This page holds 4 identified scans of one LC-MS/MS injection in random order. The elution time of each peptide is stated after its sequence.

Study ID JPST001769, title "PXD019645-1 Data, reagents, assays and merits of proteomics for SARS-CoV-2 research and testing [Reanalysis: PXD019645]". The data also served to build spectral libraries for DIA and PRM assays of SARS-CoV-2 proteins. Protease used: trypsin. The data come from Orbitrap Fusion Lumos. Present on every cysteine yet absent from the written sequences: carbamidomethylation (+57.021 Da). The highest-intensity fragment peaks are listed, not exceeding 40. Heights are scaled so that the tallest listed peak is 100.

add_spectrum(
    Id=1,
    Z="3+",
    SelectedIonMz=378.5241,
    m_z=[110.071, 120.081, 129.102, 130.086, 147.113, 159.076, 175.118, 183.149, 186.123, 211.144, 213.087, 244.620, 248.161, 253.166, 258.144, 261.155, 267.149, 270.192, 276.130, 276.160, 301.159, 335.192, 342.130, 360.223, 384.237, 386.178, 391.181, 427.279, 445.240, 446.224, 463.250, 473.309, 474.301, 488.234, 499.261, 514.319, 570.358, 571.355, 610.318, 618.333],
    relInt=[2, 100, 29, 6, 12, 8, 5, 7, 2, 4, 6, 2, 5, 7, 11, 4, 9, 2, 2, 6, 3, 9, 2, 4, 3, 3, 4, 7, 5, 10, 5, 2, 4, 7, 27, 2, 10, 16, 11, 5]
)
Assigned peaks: 147.113 y1; 391.181 y3; 488.234 y4; 244.620 y4^2; 270.192 b2; 384.237 b3; 499.261 b4; 129.102 y1-H2O; 130.086 y1-NH3; 258.144 y2-H2O; 253.166 b2-NH3; 213.087 internal PD; 342.130 internal PDE; 386.178 internal RND; 120.081 imm F
Leading candidate: LRNDFPDEK (prob. 99%)
Eluted at 4.3 min

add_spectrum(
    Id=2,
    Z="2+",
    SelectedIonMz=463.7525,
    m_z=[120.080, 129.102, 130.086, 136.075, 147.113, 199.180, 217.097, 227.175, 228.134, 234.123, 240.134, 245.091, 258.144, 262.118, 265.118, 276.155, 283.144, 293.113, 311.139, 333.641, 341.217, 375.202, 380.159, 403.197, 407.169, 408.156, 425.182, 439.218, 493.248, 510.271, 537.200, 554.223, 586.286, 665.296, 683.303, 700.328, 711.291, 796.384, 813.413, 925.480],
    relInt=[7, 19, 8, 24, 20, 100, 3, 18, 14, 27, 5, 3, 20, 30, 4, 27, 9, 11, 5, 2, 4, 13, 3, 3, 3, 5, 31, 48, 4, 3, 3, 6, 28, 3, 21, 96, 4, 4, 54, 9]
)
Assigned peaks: 147.113 y1; 276.155 y2; 439.218 y3; 586.286 y4; 700.328 y5; 813.413 y6; 227.175 b2; 341.217 b3; 129.102 y1-H2O; 130.086 y1-NH3; 258.144 y2-H2O; 683.303 y5-NH3; 796.384 y6-NH3; 199.180 a2; 228.134 internal LN; 234.123 internal NF-CO; 262.118 internal NF; 265.118 internal YE-CO; 283.144 internal FY-CO; 293.113 internal YE; 311.139 internal FY; 375.202 internal LNF; 425.182 internal NFY; 554.223 internal NFYE; 120.080 imm F; 136.075 imm Y
Leading candidate: LLNFYEK (prob. 99%)
Eluted at 9.2 min

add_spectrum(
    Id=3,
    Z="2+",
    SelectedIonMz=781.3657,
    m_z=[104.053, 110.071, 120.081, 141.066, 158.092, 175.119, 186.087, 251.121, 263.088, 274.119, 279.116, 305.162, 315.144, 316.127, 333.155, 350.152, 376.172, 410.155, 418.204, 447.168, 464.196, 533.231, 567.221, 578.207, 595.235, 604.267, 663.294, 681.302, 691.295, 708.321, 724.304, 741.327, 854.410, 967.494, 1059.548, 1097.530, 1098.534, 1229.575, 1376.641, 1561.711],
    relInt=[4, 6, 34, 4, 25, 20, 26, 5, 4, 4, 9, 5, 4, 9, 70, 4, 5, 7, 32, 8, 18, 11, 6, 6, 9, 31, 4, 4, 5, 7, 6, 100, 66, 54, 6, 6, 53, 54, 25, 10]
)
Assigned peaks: 175.119 y1; 418.204 y3; 533.231 y4; 604.267 y5; 741.327 y6; 854.410 y7; 967.494 y8; 1098.534 y9; 1229.575 y10; 1376.641 y11; 186.087 b2; 333.155 b3; 464.196 b4; 595.235 b5; 708.321 b6; 724.304 y6-NH3; 315.144 b3-H2O; 316.127 b3-NH3; 447.168 b4-NH3; 578.207 b5-NH3; 691.295 b6-NH3; 158.092 a2; 305.162 a3; 251.121 internal FM-CO; 263.088 internal MM; 279.116 internal FM; 350.152 internal AFM; 376.172 internal MML; 410.155 internal FMM; 104.053 imm M; 110.071 imm H; 120.081 imm F
Leading candidate: NAFMMLIHADQDR (prob. 99%)
Eluted at 11.3 min

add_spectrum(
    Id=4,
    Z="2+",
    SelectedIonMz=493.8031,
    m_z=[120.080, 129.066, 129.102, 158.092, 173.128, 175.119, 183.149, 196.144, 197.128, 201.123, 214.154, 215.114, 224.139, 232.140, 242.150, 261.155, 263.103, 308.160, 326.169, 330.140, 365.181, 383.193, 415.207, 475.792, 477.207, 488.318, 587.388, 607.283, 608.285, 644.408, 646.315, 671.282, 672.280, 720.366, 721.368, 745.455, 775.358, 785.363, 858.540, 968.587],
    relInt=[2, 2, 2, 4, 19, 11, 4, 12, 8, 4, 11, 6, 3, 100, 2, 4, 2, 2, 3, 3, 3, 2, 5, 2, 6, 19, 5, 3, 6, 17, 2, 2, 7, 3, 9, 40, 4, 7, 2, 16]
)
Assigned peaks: 175.119 y1; 488.318 y4; 587.388 y5; 644.408 y6; 745.455 y7; 858.540 y8; 242.150 b2; 158.092 y1-NH3; 224.139 b2-H2O; 326.169 b3-NH3; 383.193 b4-NH3; 214.154 a2
Leading candidate: QITGVSILR (prob. 99%)
Eluted at 9.6 min